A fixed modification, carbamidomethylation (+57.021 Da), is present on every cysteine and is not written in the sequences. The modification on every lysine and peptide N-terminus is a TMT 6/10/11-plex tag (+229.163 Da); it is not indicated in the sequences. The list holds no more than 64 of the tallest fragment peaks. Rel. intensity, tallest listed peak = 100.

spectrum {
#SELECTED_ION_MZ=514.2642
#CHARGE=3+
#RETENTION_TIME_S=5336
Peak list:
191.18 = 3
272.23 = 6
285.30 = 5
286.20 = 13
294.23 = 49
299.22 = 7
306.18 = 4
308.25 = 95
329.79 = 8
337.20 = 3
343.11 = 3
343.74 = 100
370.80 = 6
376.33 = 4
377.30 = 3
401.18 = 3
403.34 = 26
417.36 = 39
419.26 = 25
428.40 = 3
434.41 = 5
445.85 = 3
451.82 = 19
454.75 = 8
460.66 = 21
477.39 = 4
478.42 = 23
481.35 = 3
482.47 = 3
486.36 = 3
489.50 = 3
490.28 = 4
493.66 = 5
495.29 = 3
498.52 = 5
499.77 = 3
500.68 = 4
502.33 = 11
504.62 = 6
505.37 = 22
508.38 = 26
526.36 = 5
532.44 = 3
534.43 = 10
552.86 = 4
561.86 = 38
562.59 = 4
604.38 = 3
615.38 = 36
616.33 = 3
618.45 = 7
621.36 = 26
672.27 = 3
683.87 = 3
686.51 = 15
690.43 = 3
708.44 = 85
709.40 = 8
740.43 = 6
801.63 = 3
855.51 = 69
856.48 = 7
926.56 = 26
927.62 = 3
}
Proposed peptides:
#1 FTHAFSSDLMR (very strong, 99%)
Formula: C66[13C]4H106N17[15N]O19S
Backbone bonds with an ion: 8 of 10
From protein: Fructose-2,6-bisphosphatase TIGAR (TIGAR, Q9NQ88)
Position in protein: 51-61
Species: Homo sapiens
Labelled peaks: 306.18 -> y2 | 419.26 -> y3 | 534.43 -> y4 | 621.36 -> y5 | 708.44 -> y6 | 855.51 -> y7 | 428.40 -> y7++ | 926.56 -> y8 | 532.44 -> y9++ | 478.42 -> b2 | 615.38 -> b3 | 308.25 -> b3++ | 686.51 -> b4 | 343.74 -> b4++ | 417.36 -> b5++ | 460.66 -> b6++ | 561.86 -> b8++ | 618.45 -> b9++ | 604.38 -> y5-NH3 | 690.43 -> y6-H2O | 454.75 -> y8-H2O++ | 451.82 -> b6-H2O++ | 508.38 -> p-H2O+++ | 616.33 -> b3 M+1 | 709.40 -> y6 M+1 | 856.48 -> y7 M+1 | 927.62 -> y8 M+1

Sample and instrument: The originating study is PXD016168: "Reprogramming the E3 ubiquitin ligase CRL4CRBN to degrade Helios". The sample was obtained from Homo sapiens. The sample: run type: fraction series; strain: Jurkat; material: cells; health: T-cell acute lymphoblastic leukemia cell line; time: 4 hours; tmt channels: vehicle (DMSO) x3, ALV1 1 µM, ALV2 1 µM; fraction: 18. The proteins had been digested by trypsin. Setup: Orbitrap Fusion Lumos, CID. Expect fragment mass errors of up to 0.5 m/z.